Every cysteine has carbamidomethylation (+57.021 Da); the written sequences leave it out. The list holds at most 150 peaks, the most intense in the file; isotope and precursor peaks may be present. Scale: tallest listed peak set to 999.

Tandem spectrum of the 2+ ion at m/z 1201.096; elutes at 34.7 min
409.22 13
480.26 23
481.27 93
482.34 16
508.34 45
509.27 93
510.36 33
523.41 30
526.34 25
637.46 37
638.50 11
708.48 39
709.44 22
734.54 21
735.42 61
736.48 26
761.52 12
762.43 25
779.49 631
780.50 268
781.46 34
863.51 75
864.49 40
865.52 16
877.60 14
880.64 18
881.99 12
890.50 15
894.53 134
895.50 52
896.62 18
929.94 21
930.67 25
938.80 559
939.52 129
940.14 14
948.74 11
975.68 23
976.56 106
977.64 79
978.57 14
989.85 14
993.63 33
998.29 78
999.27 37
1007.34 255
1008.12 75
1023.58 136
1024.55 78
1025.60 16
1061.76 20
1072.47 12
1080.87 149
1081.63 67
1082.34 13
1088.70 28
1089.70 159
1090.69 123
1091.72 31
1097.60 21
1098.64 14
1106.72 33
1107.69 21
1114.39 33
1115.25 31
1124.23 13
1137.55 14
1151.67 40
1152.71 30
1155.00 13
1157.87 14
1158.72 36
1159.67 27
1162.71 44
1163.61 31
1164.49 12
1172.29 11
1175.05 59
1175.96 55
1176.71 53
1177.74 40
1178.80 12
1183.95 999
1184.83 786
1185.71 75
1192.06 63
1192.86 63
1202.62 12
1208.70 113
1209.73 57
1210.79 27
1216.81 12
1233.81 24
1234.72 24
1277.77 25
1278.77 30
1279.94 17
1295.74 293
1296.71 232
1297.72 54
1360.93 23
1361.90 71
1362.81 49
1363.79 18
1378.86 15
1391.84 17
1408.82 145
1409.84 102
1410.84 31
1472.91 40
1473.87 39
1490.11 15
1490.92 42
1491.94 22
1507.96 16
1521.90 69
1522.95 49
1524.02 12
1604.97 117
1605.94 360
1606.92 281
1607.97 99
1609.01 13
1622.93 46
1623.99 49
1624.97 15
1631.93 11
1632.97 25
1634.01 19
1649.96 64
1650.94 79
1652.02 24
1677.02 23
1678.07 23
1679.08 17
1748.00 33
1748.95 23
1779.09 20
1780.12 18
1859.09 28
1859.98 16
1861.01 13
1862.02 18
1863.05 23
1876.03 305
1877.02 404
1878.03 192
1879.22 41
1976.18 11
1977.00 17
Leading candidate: QLFHPEQLISGKEDAANNYAR (high)
Modifications: none | Calculated monoisotopic mass: 2400.1822 Da | Protein match: Tubulin alpha chain (TB927.1.2340, Q4GYY5) | Order not fixed by the main ion series: Q1-L2, P5-E6, N18-R21
Fragment matches:
523.41 → y4
637.46 → y5
708.48 → y6
779.49 → y7
894.53 → y8
1023.58 → y9
1151.67 → y10
1208.70 → y11
1295.74 → y12
1408.82 → y13
1521.90 → y14
1649.96 → y15
1876.03 → y17
938.80 → y17 2+
1007.34 → y18 2+
1080.87 → y19 2+
526.34 → b4
993.63 → b8
1106.72 → b9
1378.86 → b12
1622.93 → b14
762.43 → y7-NH3
1277.77 → y12-H2O
1278.77 → y12-NH3
1632.97 → y15-NH3
1859.09 → y17-NH3
508.34 → b4-H2O
509.27 → b4-NH3
734.54 → b6-H2O
735.42 → b6-NH3
863.51 → b7-NH3
975.68 → b8-H2O
976.56 → b8-NH3
1088.70 → b9-H2O
1089.70 → b9-NH3
1176.71 → b10-NH3
1233.81 → b11-NH3
1360.93 → b12-H2O
1361.90 → b12-NH3
1490.92 → b13-NH3
1604.97 → b14-H2O
1605.94 → b14-NH3
1677.02 → b15-NH3
1748.00 → b16-NH3
510.36 → b4-NH3 iso1
638.50 → y5 iso1
709.44 → y6 iso1
736.48 → b6-NH3 iso1
780.50 → y7 iso1
864.49 → b7-NH3 iso1
895.50 → y8 iso1
977.64 → b8-NH3 iso1
1024.55 → y9 iso1
1090.69 → b9-NH3 iso1
1107.69 → b9 iso1
1152.71 → y10 iso1
1177.74 → b10-NH3 iso1
1209.73 → y11 iso1
1279.94 → y12-NH3 iso1
1296.71 → y12 iso1
1362.81 → b12-NH3 iso1
1409.84 → y13 iso1
1491.94 → b13-NH3 iso1
1522.95 → y14 iso1
1606.92 → b14-NH3 iso1
1623.99 → b14 iso1
1634.01 → y15-NH3 iso1
1650.94 → y15 iso1
1678.07 → b15-NH3 iso1
1748.95 → b16-NH3 iso1
1859.98 → y17-NH3 iso1
1877.02 → y17 iso1

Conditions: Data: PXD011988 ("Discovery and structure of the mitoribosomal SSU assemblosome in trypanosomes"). Sample species: Trypanosoma brucei brucei TREU927. Conditions of this sample: strain: TREU927; material: affinity-purified mitoribosomal small subunit assembly intermediate. Peptides were generated by digestion with trypsin. What were the spectra measured on? LTQ Orbitrap Elite. Fragments were measured at unit resolution, so match them within 0.5 m/z.